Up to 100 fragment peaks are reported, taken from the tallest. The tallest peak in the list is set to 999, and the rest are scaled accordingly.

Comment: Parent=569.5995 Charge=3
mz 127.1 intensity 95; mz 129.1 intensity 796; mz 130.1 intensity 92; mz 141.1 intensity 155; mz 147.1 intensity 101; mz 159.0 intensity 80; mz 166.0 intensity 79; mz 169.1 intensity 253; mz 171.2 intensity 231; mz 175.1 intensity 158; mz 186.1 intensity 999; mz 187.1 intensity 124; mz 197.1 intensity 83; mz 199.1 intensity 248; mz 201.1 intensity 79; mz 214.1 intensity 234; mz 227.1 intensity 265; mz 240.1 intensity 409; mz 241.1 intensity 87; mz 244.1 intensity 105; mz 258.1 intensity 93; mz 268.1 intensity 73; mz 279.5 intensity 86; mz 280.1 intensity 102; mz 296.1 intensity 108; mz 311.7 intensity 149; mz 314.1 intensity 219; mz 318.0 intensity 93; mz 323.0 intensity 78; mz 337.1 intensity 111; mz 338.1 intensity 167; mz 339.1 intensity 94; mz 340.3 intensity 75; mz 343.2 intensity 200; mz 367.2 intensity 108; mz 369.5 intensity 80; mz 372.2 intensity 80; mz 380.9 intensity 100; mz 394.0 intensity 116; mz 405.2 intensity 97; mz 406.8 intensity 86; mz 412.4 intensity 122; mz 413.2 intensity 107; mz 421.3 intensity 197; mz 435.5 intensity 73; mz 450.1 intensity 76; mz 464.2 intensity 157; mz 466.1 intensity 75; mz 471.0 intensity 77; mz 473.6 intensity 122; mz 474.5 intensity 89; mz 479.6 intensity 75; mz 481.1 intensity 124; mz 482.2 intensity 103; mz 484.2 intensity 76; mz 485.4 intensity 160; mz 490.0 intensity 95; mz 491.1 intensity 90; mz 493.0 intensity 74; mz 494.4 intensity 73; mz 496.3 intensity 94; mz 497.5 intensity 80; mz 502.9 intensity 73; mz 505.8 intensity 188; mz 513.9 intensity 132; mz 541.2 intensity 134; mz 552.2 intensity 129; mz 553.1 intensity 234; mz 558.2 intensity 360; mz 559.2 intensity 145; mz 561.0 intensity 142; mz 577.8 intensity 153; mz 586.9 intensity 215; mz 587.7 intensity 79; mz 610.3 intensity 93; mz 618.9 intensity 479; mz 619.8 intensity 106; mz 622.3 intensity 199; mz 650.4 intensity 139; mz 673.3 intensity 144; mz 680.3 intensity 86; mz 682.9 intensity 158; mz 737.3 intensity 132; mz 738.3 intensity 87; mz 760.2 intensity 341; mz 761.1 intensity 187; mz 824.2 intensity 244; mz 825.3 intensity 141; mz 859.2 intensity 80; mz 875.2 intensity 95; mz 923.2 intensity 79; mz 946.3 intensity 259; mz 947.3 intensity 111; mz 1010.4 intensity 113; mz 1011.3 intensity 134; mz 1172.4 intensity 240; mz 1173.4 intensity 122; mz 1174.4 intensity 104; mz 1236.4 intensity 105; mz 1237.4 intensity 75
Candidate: NVEKPESVSDHM(+15.99)YR, 99%
PTMs: oxidation on M12 | Monoisotopic mass: 1705.7730 Da | Precursor mass error: +2.2 ppm | Neutral mass: 1705.777 Da | Residues the ladder does not order: N1-V2, P5-E6, S7-V8, H11-M12
Fragment matches: {"175.1": "y1", "186.1": "a2", "197.1": "b2-17", "214.1": "b2", "311.7": "y4^2", "338.1": "y2", "343.2": "b3", "505.8": "y8^2", "618.9": "y10^2", "622.3": "y4", "682.9": "y11^2", "737.3": "y5", "824.2": "y6", "825.3": "y6 iso1", "1010.4": "y8"}

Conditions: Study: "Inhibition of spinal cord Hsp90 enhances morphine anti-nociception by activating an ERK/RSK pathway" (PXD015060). Biological source: Mus musculus. Sample conditions: material: spinal cord lysate; extract: SDS-PAGE gel slice, in-gel trypsin digest. Which instrument? Orbitrap Fusion Lumos. Fragment tolerance: 0.5 m/z.